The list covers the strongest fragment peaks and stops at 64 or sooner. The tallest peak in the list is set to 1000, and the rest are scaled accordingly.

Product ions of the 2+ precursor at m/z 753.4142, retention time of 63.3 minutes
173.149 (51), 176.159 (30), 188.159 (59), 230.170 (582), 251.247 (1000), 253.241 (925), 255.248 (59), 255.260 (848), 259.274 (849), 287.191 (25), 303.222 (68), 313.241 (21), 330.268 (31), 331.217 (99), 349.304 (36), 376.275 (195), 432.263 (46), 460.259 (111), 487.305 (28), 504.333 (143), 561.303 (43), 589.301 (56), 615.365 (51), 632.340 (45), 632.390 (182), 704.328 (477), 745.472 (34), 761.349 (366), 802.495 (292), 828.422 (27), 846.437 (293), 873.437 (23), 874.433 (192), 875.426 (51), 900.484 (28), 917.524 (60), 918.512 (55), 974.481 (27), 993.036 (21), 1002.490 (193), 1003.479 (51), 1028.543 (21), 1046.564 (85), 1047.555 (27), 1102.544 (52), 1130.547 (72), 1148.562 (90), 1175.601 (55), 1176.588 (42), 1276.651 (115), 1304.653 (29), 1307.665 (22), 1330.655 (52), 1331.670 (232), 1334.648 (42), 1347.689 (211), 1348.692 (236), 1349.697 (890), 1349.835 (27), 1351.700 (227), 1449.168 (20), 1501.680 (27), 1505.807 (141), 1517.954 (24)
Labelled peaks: y1 +K(tmt) at 376.275, y2 +Q at 504.333, y3 +Q at 632.390, y4 +I at 745.472, y5 +G at 802.495, y6 +D at 917.524, y7 +E at 1046.564, y8 +E at 1175.601, b1 +(tmt)-T at 331.217, b2 +E at 460.259, b3 +E at 589.301, b4 +D at 704.328, b5 +G at 761.349, b6 +I at 874.433, b7 +Q at 1002.490, b8 +Q at 1130.547, y2-NH3 at 487.305, y3-NH3 at 615.365, a1 at 303.222, a2 at 432.263, a3 at 561.303, a6 at 846.437, precursor at 1505.807, tag ion at 230.170
Proposed peptides: {"(tmt)-TEEDGIQQK(tmt)": "99%"}
Elemental formula: C58[13C]8H110N14[15N]2O23; Calculated mass: 1504.8139 Da; Share of listed intensity explained: 37%; Bond coverage: 8 of 8; Protein match: Rootletin (MGAL_10B000947, A0A8B6DRF6)

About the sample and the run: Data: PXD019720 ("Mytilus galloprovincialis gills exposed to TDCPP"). Sample species: Mytilus galloprovincialis. Recorded for this sample: run type: fraction series; material: gills; mixed conditions: control, solvent control (acetone) and TDCPP 10 µg/L at 7 and 28 days; extract: high pH reversed-phase peptide fraction; fraction: fraction 1. Digestion protease: trypsin. The experiment used LTQ Orbitrap Elite as its mass spectrometer.